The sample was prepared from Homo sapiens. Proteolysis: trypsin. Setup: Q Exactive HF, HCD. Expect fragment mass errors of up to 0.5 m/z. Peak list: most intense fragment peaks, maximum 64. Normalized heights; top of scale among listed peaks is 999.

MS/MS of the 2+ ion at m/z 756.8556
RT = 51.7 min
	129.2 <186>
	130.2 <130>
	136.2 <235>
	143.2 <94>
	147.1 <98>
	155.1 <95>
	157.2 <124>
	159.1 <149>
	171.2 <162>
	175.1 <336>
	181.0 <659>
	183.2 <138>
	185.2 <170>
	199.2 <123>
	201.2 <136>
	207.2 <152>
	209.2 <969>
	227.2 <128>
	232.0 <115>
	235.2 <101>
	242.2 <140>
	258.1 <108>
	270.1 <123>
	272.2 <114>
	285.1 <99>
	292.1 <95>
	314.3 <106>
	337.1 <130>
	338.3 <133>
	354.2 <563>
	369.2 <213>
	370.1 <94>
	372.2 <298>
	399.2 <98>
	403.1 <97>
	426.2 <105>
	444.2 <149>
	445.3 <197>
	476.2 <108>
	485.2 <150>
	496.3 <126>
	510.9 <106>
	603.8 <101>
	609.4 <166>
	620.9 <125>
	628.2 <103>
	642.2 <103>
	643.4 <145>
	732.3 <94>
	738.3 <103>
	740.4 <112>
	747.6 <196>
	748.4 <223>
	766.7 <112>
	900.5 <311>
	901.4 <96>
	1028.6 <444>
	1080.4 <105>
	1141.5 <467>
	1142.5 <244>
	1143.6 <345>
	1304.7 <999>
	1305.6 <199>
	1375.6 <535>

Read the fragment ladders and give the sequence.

Precursor: m/z 756.8556; charge: 2+; neutral mass: 1511.697 Da.

y ladder from the C-terminus, baseline water + proton = 19.018:
y1 175.1: +156.1 = R
y2 338.3: +163.2 = Y
y4 496.3: +158.0 = maybe A + S, or G + T; order not shown
y5 609.4: +113.1 = L/I
y6 740.4: +131.0 = M
y7 900.5: +160.1 = C(+57.02)
y8 1028.6: +128.1 = K/Q
y9 1141.5: +112.9 = L/I
y10 1304.7: +163.2 = Y
y11 1375.6: +70.9 = A
MH+ exceeds the last y ion by 137.1, corresponding to H

Here is the b series, read from the N-terminus and starting from a proton (1.007):
b2 209.2: +208.2 = maybe A + H; order not shown
b3 372.2: +163.0 = Y
b4 485.2: +113.0 = L/I

Partial sequence: HAYL(K/Q)C[+57.0215]ML<gap 158.0>YR. Any L could be I.

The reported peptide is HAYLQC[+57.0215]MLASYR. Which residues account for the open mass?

AS accounts for the 158.0 gap (calc. 158.069).
Total: 1511.701 Da calculated, 1511.697 Da from the precursor.

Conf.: confident, 99%
Fragment matches:
* 175.1 = y1
* 338.3 = y2
* 496.3 = y4
* 609.4 = y5
* 740.4 = y6
* 900.5 = y7
* 1028.6 = y8
* 1141.5 = y9
* 1304.7 = y10
* 1375.6 = y11
* 209.2 = b2
* 372.2 = b3
* 485.2 = b4
* 157.2 = y1-H2O
* 354.2 = b3-H2O
* 181.0 = a2
* 136.2 = Y immonium
* 901.4 = y7 M+1
* 1142.5 = y9 M+1
* 1305.6 = y10 M+1